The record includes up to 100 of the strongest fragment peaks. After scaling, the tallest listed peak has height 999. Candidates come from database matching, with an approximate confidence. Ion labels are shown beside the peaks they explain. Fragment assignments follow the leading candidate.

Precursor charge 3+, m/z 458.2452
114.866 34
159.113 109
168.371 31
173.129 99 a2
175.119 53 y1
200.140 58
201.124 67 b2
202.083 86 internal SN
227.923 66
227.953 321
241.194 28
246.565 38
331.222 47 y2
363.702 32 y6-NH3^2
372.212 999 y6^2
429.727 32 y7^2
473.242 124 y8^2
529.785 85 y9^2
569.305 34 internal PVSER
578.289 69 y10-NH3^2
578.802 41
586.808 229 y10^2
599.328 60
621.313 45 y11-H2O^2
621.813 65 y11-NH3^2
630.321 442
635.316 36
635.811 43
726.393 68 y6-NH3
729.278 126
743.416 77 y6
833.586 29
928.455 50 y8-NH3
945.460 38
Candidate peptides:
1. LSNLSDPVSERR - 0.99
Calculated monoisotopic mass: 1371.7106 Da
Precursor mass error: +2.3 ppm
Explained intensity: 60%
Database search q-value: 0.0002
Order not shown by the fragments: L1-S2, P7-E10

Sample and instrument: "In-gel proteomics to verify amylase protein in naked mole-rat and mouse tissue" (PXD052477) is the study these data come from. Organisms in this study: Mus musculus and Heterocephalus glaber. The sample: extract: in-gel tryptic digest. The digesting enzyme was trypsin. Mass spectrometer Orbitrap Exploris 480, fragmentation HCD.